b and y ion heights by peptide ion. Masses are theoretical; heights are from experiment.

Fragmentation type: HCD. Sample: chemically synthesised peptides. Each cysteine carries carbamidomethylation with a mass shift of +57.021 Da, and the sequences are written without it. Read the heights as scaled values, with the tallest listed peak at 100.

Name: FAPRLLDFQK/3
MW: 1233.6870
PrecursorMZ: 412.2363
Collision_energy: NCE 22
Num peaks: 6
147.113 2 y1
219.113 10 b2
422.240 4 y3
508.798 100 y8^2+
537.267 2 y4
544.317 17 y9^2+

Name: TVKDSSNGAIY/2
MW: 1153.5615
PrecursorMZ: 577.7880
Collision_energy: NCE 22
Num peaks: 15
182.081 49 y1
201.123 12 b2
295.165 42 y2
395.190 13 b8^2+
430.709 57 b9^2+
444.245 2 b4
487.251 33 b10^2+
531.277 2 b5
618.309 1 b6
732.352 3 b7
789.374 7 b8
826.358 2 y8
860.411 100 b9
954.453 14 y9
973.495 34 b10

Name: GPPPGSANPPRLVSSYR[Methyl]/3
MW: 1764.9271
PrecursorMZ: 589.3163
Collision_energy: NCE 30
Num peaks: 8
155.081 20 b2
189.135 2 y1
252.134 4 b3
544.814 1 y9^2+
680.870 1 y12^2+
709.381 6 y13^2+
757.907 65 y14^2+
806.434 100 y15^2+

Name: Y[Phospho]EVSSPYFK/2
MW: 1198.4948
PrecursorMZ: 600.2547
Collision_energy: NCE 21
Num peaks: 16
147.113 7 y1
294.181 6 y2
373.080 90 b2
414.219 1 y7^2+
457.245 2 y3
472.148 34 b3
478.740 1 y8^2+
554.297 31 y4
559.180 10 b4
641.329 30 y5
646.212 3 b5
728.361 100 y6
827.430 67 y7
906.328 1 b7
956.472 4 y8
1053.396 3 b8

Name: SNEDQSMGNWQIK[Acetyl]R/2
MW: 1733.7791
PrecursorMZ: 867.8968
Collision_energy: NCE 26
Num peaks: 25
175.119 25 y1
202.082 22 b2
331.125 16 b3
345.224 39 y2
446.152 15 b4
458.309 28 y3
574.210 11 b5
586.367 33 y4
645.325 2 y10^2+
661.242 9 b6
767.359 3 y12^2+
772.446 31 y5
792.283 5 b7
886.489 18 y6
943.511 100 y7
963.347 3 b9
1074.551 45 y8
1149.427 6 b10
1161.583 69 y9
1277.485 2 b11
1289.642 17 y10
1390.569 2 b12
1404.669 20 y11
1533.711 3 y12
1560.675 2 b13

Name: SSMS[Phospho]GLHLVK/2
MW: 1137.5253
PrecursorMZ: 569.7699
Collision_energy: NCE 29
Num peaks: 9
147.113 100 y1
175.071 42 b2
246.181 70 y2
359.265 22 y3
482.738 15 y8^2+
496.324 33 y4
526.254 18 y9^2+
666.430 39 y6
833.428 34 y7

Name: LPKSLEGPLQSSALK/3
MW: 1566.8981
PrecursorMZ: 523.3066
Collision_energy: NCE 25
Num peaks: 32
147.113 9 y1
211.144 7 b2
260.197 3 y2
317.182 9 y6^2+
331.234 3 y3
334.703 5 b6^2+
339.239 2 b3
363.213 7 b7^2+
411.740 41 b8^2+
418.266 10 y4
422.250 53 y8^2+
426.271 2 b4
450.761 45 y9^2+
468.282 29 b9^2+
505.298 57 y5
515.282 3 y10^2+
532.311 21 b10^2+
539.355 3 b5
575.827 3 b11^2+
615.340 5 y12^2+
633.357 84 y6
654.862 3 b13^2+
668.398 26 b6
679.388 22 y13^2+
711.404 3 b14^2+
725.419 45 b7
727.914 100 y14^2+
746.441 26 y7
822.472 5 b8
843.493 9 y8
900.515 10 y9
935.556 9 b9

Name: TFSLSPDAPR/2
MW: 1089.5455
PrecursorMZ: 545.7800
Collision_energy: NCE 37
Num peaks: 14
175.119 13 y1
249.123 36 b2
272.172 22 y2
278.148 8 y5^2+
321.664 2 y6^2+
336.155 14 b3
343.209 75 y3
458.236 7 y4
495.256 2 y9^2+
555.289 53 y5
642.321 56 y6
755.405 23 y7
842.437 100 y8
989.505 2 y9

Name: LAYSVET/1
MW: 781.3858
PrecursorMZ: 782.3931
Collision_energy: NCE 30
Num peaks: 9
120.066 3 y1
185.128 33 b2
249.108 35 y2
348.192 64 b3
435.224 100 b4
534.292 59 b5
598.272 39 y5
663.335 52 b6
669.309 3 y6

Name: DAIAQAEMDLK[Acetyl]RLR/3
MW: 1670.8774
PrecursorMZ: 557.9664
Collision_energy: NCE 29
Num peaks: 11
187.071 7 b2
300.155 6 b3
364.250 3 y5^2+
371.193 1 b4
487.284 3 y7^2+
551.805 4 y8^2+
587.324 17 y9^2+
651.353 27 y10^2+
686.872 100 y11^2+
727.494 1 y5
743.414 24 y12^2+